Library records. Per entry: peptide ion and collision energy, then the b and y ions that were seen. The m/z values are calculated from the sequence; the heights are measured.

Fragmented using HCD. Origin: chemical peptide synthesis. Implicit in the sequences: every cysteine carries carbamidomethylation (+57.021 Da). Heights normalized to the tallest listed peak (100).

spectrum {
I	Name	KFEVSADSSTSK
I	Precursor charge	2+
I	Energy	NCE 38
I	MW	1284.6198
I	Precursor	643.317
m/z | Int. (%) | annotation
147.113 | 100 | y1
234.145 | 31 | y2
276.171 | 13 | b2
335.193 | 16 | y3
405.213 | 15 | b3
422.225 | 15 | y4
509.257 | 36 | y5
579.270 | 18 | y11^2+
624.284 | 28 | y6
782.353 | 37 | y8
881.421 | 22 | y9
1010.464 | 20 | y10
1157.532 | 21 | y11
}

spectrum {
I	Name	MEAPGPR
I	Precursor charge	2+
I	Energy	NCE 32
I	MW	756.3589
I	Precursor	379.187
m/z | Int. (%) | annotation
175.119 | 39 | y1
213.627 | 26 | y4^2+
261.090 | 58 | b2
272.172 | 8 | y2
329.193 | 15 | y3
332.127 | 10 | b3
426.246 | 100 | y4
497.283 | 88 | y5
626.326 | 55 | y6
}

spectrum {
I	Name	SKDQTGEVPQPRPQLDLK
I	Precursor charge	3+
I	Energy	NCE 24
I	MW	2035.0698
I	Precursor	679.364
m/z | Int. (%) | annotation
147.113 | 13 | y1
216.134 | 29 | b2
260.197 | 78 | y2
331.161 | 10 | b3
375.224 | 1 | y3
459.220 | 6 | b4
483.790 | 2 | y8^2+
560.267 | 7 | b5
596.346 | 14 | y10^2+
645.880 | 21 | y11^2+
662.336 | 3 | b12^2+
710.401 | 3 | y12^2+
713.419 | 3 | y6
738.912 | 32 | y13^2+
746.332 | 8 | b7
789.436 | 29 | y14^2+
831.434 | 2 | b15^2+
845.400 | 14 | b8
853.465 | 16 | y15^2+
888.947 | 100 | b16^2+
910.979 | 68 | y16^2+
945.489 | 12 | b17^2+
966.573 | 3 | y8
1070.511 | 2 | b10
1191.684 | 5 | y10
}

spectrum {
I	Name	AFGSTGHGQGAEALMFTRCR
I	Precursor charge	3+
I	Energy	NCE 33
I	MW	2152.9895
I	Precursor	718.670
m/z | Int. (%) | annotation
175.119 | 47 | y1
219.113 | 15 | b2
276.134 | 6 | b3
527.768 | 14 | y8^2+
592.289 | 11 | y9^2+
720.348 | 12 | y12^2+
748.858 | 100 | y13^2+
817.388 | 27 | y14^2+
845.899 | 42 | y15^2+
896.422 | 28 | y16^2+
939.939 | 7 | y17^2+
968.449 | 50 | y18^2+
}

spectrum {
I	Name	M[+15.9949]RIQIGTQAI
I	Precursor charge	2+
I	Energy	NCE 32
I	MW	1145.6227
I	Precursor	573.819
m/z | Int. (%) | annotation
132.102 | 54 | y1
203.139 | 60 | y2
304.144 | 11 | b2
329.689 | 16 | b5^2+
331.198 | 9 | y3
358.200 | 21 | b6^2+
408.723 | 51 | b7^2+
417.228 | 19 | b3
432.245 | 4 | y4
472.753 | 11 | b8^2+
508.271 | 39 | b9^2+
545.286 | 98 | b4
602.351 | 4 | y6
658.370 | 100 | b5
715.392 | 75 | b6
816.440 | 67 | b7
944.498 | 72 | b8
1015.535 | 31 | b9
}

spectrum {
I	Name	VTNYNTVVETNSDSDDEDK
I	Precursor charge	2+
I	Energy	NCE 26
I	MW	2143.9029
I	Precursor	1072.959
m/z | Int. (%) | annotation
147.113 | 1 | y1
201.123 | 2 | b2
262.140 | 7 | y2
315.166 | 16 | b3
391.182 | 5 | y3
478.230 | 14 | b4
506.209 | 7 | y4
592.273 | 17 | b5
621.236 | 6 | y5
693.320 | 20 | b6
708.268 | 14 | y6
792.389 | 29 | b7
823.295 | 7 | y7
891.457 | 19 | b8
910.327 | 17 | y8
915.879 | 5 | y16^2+
972.901 | 10 | y17^2+
1020.500 | 10 | b9
1023.425 | 5 | y18^2+
1024.370 | 25 | y9
1121.547 | 2 | b10
1125.418 | 46 | y10
1254.460 | 78 | y11
1353.529 | 100 | y12
1452.597 | 25 | y13
1553.645 | 16 | y14
1667.688 | 12 | y15
}

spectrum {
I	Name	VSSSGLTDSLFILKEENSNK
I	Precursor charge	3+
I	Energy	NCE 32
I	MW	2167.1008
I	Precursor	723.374
m/z | Int. (%) | annotation
147.113 | 17 | y1
187.108 | 100 | b2
261.156 | 26 | y2
274.140 | 3 | b3
348.188 | 27 | y3
361.172 | 2 | b4
418.193 | 6 | b5
424.709 | 5 | y7^2+
462.231 | 28 | y4
481.251 | 5 | y8^2+
531.277 | 4 | b6
537.793 | 5 | y9^2+
591.273 | 21 | y5
611.327 | 14 | y10^2+
632.325 | 2 | b7
667.869 | 7 | y11^2+
711.385 | 26 | y12^2+
720.316 | 44 | y6
768.899 | 30 | y13^2+
819.423 | 100 | y14^2+
848.411 | 57 | y7
875.965 | 26 | y15^2+
904.475 | 50 | y16^2+
947.991 | 37 | y17^2+
961.495 | 69 | y8
991.507 | 56 | y18^2+
1035.023 | 42 | y19^2+
1074.579 | 42 | y9
1221.647 | 55 | y10
1334.731 | 12 | y11
1421.763 | 13 | y12
1536.790 | 12 | y13
1637.838 | 10 | y14
}

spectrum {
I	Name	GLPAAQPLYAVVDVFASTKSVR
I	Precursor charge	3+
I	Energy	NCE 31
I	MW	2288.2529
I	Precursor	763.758
m/z | Int. (%) | annotation
171.113 | 4 | b2
175.119 | 4 | y1
268.166 | 6 | b3
339.201 | 6 | y6^2+
339.203 | 6 | b4
361.219 | 5 | y3
374.719 | 2 | y7^2+
410.240 | 10 | b5
448.253 | 5 | y8^2+
489.314 | 2 | y4
497.788 | 5 | y9^2+
538.298 | 5 | b6
555.301 | 3 | y10^2+
590.362 | 4 | y5
604.835 | 5 | y11^2+
654.370 | 4 | y12^2+
677.394 | 10 | y6
689.888 | 7 | y13^2+
748.431 | 14 | y7
748.435 | 14 | b8
771.420 | 11 | y14^2+
827.962 | 5 | y15^2+
876.488 | 100 | y16^2+
895.500 | 20 | y8
911.499 | 6 | b9
940.517 | 8 | y17^2+
976.036 | 15 | y18^2+
994.568 | 8 | y9
1011.555 | 10 | y19^2+
1060.081 | 8 | y20^2+
1109.595 | 17 | y10
1208.663 | 16 | y11
1307.732 | 7 | y12
1378.769 | 6 | y13
1541.832 | 3 | y14
1541.836 | 3 | b15
1751.969 | 2 | y16
}

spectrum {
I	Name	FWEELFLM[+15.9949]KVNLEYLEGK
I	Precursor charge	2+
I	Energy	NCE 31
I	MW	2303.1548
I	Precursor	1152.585
m/z | Int. (%) | annotation
147.113 | 14 | y1
204.134 | 100 | y2
333.177 | 75 | y3
334.155 | 81 | b2
446.261 | 73 | y4
463.198 | 47 | b3
592.240 | 79 | b4
609.324 | 84 | y5
670.341 | 3 | b10^2+
670.350 | 3 | y11^2+
705.324 | 64 | b5
726.892 | 3 | y12^2+
727.363 | 10 | b11^2+
738.367 | 38 | y6
783.905 | 8 | b12^2+
800.426 | 13 | y13^2+
848.426 | 13 | b13^2+
851.451 | 23 | y7
852.393 | 56 | b6
856.968 | 18 | y14^2+
921.490 | 26 | y15^2+
929.958 | 7 | b14^2+
965.477 | 98 | b7
965.494 | 98 | y8
986.011 | 25 | y16^2+
986.500 | 29 | b15^2+
1064.562 | 51 | y9
1079.050 | 10 | y17^2+
1079.532 | 9 | b17^2+
1112.512 | 19 | b8
1192.657 | 52 | y10
1240.607 | 3 | b9
1339.676 | 60 | b10
1339.693 | 60 | y11
1452.777 | 33 | y12
1566.802 | 3 | b12
1599.845 | 21 | y13
1695.845 | 3 | b13
}

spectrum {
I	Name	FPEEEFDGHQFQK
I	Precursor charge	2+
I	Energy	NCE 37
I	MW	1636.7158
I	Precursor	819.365
m/z | Int. (%) | annotation
147.113 | 45 | y1
245.128 | 100 | b2
275.171 | 34 | y2
374.171 | 35 | b3
422.240 | 72 | y3
503.214 | 25 | b4
550.298 | 56 | y4
608.749 | 28 | b10^2+
632.256 | 34 | b5
632.783 | 7 | y10^2+
687.357 | 31 | y5
744.379 | 100 | y6
745.831 | 24 | y12^2+
746.312 | 9 | b12^2+
859.406 | 59 | y7
1006.474 | 61 | y8
1088.432 | 21 | b9
1135.517 | 42 | y9
1216.491 | 24 | b10
1264.559 | 48 | y10
1393.602 | 36 | y11
}

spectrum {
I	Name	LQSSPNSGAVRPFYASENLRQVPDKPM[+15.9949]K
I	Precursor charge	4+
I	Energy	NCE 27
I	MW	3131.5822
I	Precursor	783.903
m/z | Int. (%) | annotation
147.113 | 1 | y1
242.150 | 44 | b2
294.148 | 2 | y2
329.182 | 7 | b3
391.201 | 7 | y3
416.214 | 2 | b4
519.296 | 10 | y4
671.369 | 1 | y11^2+
679.347 | 1 | y17^3+
725.703 | 1 | b20^3+
731.376 | 3 | y6
731.381 | 3 | y18^3+
764.404 | 1 | y19^3+
779.406 | 13 | y13^2+
788.083 | 1 | y20^3+
807.090 | 2 | y21^3+
836.101 | 2 | y22^3+
874.115 | 3 | y23^3+
906.466 | 38 | y24^3+
914.803 | 2 | b25^3+
935.476 | 16 | y25^3+
958.503 | 7 | y8
964.487 | 100 | y26^3+
1007.173 | 3 | y27^3+
1018.517 | 1 | y17^2+
1088.051 | 3 | b20^2+
}

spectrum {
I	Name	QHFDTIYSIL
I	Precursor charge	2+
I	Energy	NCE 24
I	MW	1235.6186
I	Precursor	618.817
m/z | Int. (%) | annotation
132.102 | 15 | y1
245.186 | 34 | y2
266.125 | 2 | b2
332.218 | 9 | y3
371.680 | 5 | b6^2+
413.193 | 2 | b3
453.211 | 18 | b7^2+
495.281 | 12 | y4
496.727 | 41 | b8^2+
528.220 | 2 | b4
553.269 | 3 | b9^2+
629.268 | 9 | b5
742.352 | 56 | b6
905.415 | 42 | b7
992.447 | 100 | b8
1105.531 | 15 | b9
}

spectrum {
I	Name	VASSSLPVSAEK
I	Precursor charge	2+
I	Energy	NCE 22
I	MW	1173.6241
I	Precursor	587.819
m/z | Int. (%) | annotation
171.113 | 77 | b2
258.145 | 19 | b3
276.155 | 3 | y2
315.676 | 1 | y6^2+
345.177 | 6 | b4
347.193 | 4 | y3
372.219 | 1 | y7^2+
415.735 | 1 | y8^2+
432.209 | 7 | b5
434.225 | 8 | y4
459.251 | 1 | y9^2+
502.767 | 28 | y10^2+
533.293 | 1 | y5
538.285 | 7 | y11^2+
545.293 | 21 | b6
630.346 | 95 | y6
642.346 | 1 | b7
741.414 | 1 | b8
743.430 | 24 | y7
828.446 | 1 | b9
830.462 | 30 | y8
899.483 | 1 | b10
917.494 | 24 | y9
1004.526 | 100 | y10
1028.526 | 1 | b11
1075.563 | 15 | y11
}